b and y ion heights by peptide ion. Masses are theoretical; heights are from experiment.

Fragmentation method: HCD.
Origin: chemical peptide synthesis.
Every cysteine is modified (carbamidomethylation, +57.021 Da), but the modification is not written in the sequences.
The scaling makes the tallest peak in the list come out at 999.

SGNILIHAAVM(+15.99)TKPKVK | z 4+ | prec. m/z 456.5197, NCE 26
mz:1088.650 ab:18 y10+
mz:1017.612 ab:35 y9+
mz:946.575 ab:32 y8+
mz:847.507 ab:50 y7+
mz:782.984 ab:78 y14++
mz:735.415 ab:18 b7+
mz:726.442 ab:665 y13++
mz:700.472 ab:63 y6+
mz:669.900 ab:528 y12++
mz:613.358 ab:735 y11++
mz:599.424 ab:23 y5+
mz:579.347 ab:999 y16+++
mz:560.339 ab:804 y15+++
mz:544.828 ab:389 y10++
mz:522.325 ab:642 y14+++
mz:509.310 ab:110 y9++
mz:485.272 ab:16 b5+
mz:484.630 ab:769 y13+++
mz:473.791 ab:56 y8++
mz:471.329 ab:269 y4+
mz:446.936 ab:413 y12+++
mz:439.248 ab:21 b9++
mz:424.257 ab:17 y7++
mz:409.241 ab:318 y11+++
mz:374.276 ab:22 y3+
mz:372.188 ab:87 b4+
mz:368.211 ab:14 b7++
mz:259.104 ab:252 b3+
mz:246.181 ab:41 y2+
mz:147.113 ab:139 y1+
mz:145.061 ab:607 b2+

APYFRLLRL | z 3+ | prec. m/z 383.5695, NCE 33
mz:980.604 ab:1 y7+
mz:817.541 ab:2 y6+
mz:539.332 ab:315 y8++
mz:514.371 ab:59 y4+
mz:490.806 ab:999 y7++
mz:409.274 ab:267 y6++
mz:401.287 ab:52 y3+
mz:335.740 ab:16 y5++
mz:332.160 ab:1 b3+
mz:288.203 ab:28 y2+
mz:169.097 ab:29 b2+
mz:132.102 ab:15 y1+

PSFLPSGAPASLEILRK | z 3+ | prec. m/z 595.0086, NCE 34
mz:1338.774 ab:82 y13+
mz:1241.721 ab:152 y12+
mz:1154.689 ab:126 y11+
mz:1026.631 ab:913 y9+
mz:929.578 ab:221 y8+
mz:925.478 ab:29 b10+
mz:858.541 ab:396 y7+
mz:843.483 ab:34 y16++
mz:771.509 ab:170 y6+
mz:757.388 ab:321 b8+
mz:726.433 ab:96 y14++
mz:686.351 ab:133 b7+
mz:669.891 ab:999 y13++
mz:658.425 ab:349 y5+
mz:629.329 ab:67 b6+
mz:621.364 ab:89 y12++
mz:577.848 ab:62 y11++
mz:549.338 ab:47 y10++
mz:529.382 ab:220 y4+
mz:513.819 ab:517 y9++
mz:445.245 ab:254 b4+
mz:429.774 ab:37 y7++
mz:416.298 ab:128 y3+
mz:332.160 ab:719 b3+
mz:303.214 ab:55 y2+
mz:185.092 ab:459 b2+
mz:147.113 ab:249 y1+

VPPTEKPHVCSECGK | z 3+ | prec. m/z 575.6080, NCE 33
mz:1330.588 ab:12 y11+
mz:1201.545 ab:26 y10+
mz:1073.450 ab:337 y9+
mz:976.398 ab:45 y8+
mz:839.339 ab:90 y7+
mz:813.374 ab:98 y14++
mz:764.848 ab:999 y13++
mz:740.270 ab:126 y6+
mz:716.321 ab:131 y12++
mz:665.798 ab:45 y11++
mz:601.276 ab:52 y10++
mz:580.240 ab:53 y5+
mz:537.229 ab:59 y9++
mz:493.208 ab:11 y4+
mz:488.702 ab:17 y8++
mz:443.743 ab:43 b8++
mz:420.173 ab:15 y7++
mz:364.165 ab:76 y3+
mz:204.134 ab:48 y2+
mz:197.128 ab:158 b2+
mz:147.113 ab:40 y1+

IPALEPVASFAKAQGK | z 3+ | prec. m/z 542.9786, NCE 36
mz:1232.663 ab:53 y12+
mz:1103.621 ab:463 y11+
mz:1006.568 ab:110 y10+
mz:907.500 ab:589 y9+
mz:836.462 ab:423 y8+
mz:757.422 ab:39 y15++
mz:749.430 ab:275 y7+
mz:720.429 ab:65 b7+
mz:708.896 ab:109 y14++
mz:673.377 ab:92 y13++
mz:621.361 ab:62 b6+
mz:616.835 ab:75 y12++
mz:602.362 ab:416 y6+
mz:552.314 ab:999 y11++
mz:531.325 ab:288 y5+
mz:524.308 ab:175 b5+
mz:503.788 ab:51 y10++
mz:454.253 ab:195 y9++
mz:418.735 ab:127 y8++
mz:403.230 ab:306 y4+
mz:395.265 ab:19 b4+
mz:375.219 ab:78 y7++
mz:332.193 ab:86 y3+
mz:301.685 ab:22 y6++
mz:282.181 ab:409 b3+
mz:266.166 ab:11 y5++
mz:211.144 ab:130 b2+
mz:204.134 ab:163 y2+
mz:147.113 ab:47 y1+

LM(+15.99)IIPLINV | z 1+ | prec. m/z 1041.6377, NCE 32
mz:810.516 ab:34 b7+
mz:697.432 ab:131 b6+
mz:668.434 ab:41 y6+
mz:584.348 ab:175 b5+
mz:555.350 ab:645 y5+
mz:487.295 ab:161 b4+
mz:458.297 ab:14 y4+
mz:374.211 ab:999 b3+
mz:345.213 ab:130 y3+
mz:261.127 ab:887 b2+
mz:232.129 ab:82 y2+

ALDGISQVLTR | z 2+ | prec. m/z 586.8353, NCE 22
mz:998.552 ab:17 b10+
mz:988.542 ab:514 y9+
mz:897.504 ab:81 b9+
mz:873.515 ab:229 y8+
mz:816.494 ab:88 y7+
mz:784.420 ab:71 b8+
mz:703.410 ab:999 y6+
mz:685.352 ab:29 b7+
mz:616.378 ab:135 y5+
mz:557.293 ab:52 b6+
mz:551.317 ab:62 y10++
mz:494.775 ab:188 y9++
mz:488.319 ab:95 y4+
mz:470.261 ab:277 b5+
mz:437.261 ab:12 y8++
mz:408.751 ab:5 y7++
mz:389.251 ab:131 y3+
mz:357.177 ab:267 b4+
mz:352.208 ab:3 y6++
mz:300.155 ab:170 b3+
mz:276.167 ab:174 y2+
mz:185.128 ab:273 b2+
mz:175.119 ab:34 y1+

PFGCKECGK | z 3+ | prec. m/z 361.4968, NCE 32
mz:838.355 ab:481 y7+
mz:781.333 ab:159 y6+
mz:621.302 ab:353 y5+
mz:493.208 ab:641 y4+
mz:419.681 ab:333 y7++
mz:364.165 ab:659 y3+
mz:302.150 ab:165 b3+
mz:204.134 ab:481 y2+
mz:147.113 ab:999 y1+

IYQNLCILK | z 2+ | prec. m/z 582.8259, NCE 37
mz:1051.560 ab:631 y8+
mz:905.455 ab:23 b7+
mz:888.497 ab:814 y7+
mz:792.371 ab:54 b6+
mz:760.439 ab:999 y6+
mz:646.396 ab:471 y5+
mz:632.340 ab:53 b5+
mz:533.312 ab:907 y4+
mz:526.284 ab:34 y8++
mz:519.256 ab:186 b4+
mz:405.213 ab:80 b3+
mz:373.281 ab:338 y3+
mz:277.155 ab:374 b2+
mz:260.197 ab:565 y2+
mz:147.113 ab:556 y1+